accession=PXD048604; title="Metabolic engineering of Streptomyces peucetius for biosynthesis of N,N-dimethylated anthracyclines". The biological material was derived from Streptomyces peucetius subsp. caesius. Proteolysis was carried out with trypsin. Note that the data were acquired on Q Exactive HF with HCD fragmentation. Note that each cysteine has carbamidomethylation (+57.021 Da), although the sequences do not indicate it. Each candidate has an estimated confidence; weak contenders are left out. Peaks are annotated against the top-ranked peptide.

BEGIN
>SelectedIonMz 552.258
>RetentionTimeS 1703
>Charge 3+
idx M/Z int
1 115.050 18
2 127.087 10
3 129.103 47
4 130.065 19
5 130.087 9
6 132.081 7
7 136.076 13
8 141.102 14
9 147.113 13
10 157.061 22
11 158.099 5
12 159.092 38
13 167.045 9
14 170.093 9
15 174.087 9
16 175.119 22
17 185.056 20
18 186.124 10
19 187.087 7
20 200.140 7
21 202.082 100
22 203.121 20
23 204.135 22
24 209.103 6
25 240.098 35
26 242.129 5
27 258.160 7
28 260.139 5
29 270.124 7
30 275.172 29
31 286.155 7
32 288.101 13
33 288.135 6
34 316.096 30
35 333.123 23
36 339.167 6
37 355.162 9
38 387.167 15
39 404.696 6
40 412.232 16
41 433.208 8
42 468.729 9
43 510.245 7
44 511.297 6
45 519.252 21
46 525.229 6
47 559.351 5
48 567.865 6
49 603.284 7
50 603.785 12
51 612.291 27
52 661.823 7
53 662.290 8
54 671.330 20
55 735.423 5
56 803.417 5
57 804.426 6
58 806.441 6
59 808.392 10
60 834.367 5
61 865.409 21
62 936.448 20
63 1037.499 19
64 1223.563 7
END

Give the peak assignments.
{"147.11": "y1 +K", "204.14": "y2 +G", "275.17": "y3 +A", "412.23": "y4 +H", "511.30": "y5 +V", "671.33": "y6 +C", "808.39": "y7 +H", "404.70": "y7 2+", "865.41": "y8 +G", "433.21": "y8 2+", "936.45": "y9 +A", "468.73": "y9 2+", "1037.50": "y10 +T", "519.25": "y10 2+", "1223.56": "y11 +W", "612.29": "y11 2+", "661.82": "y12 2+ +V", "202.08": "b2 +SN", "333.12": "b3 +M", "129.10": "y1-H2O", "130.09": "y1-NH3", "186.12": "y2-H2O", "510.25": "y10-H2O 2+", "603.28": "y11-H2O 2+", "603.79": "y11-NH3 2+", "185.06": "b2-NH3", "316.10": "b3-NH3", "174.09": "a2", "209.10": "int. HA", "258.16": "int. VW-CO", "260.14": "int. WT-CO", "270.12": "int. WT-H2O", "286.16": "int. VW", "288.14": "int. WT", "159.09": "Imm-W"}

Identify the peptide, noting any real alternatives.
SNMVWTAGHCVHAGK, almost certain

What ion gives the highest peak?
m/z 202.082 = b2; the first 2 residues (SN), charge 1+.

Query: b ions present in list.
b2 and b3.

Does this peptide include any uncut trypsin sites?
No, none.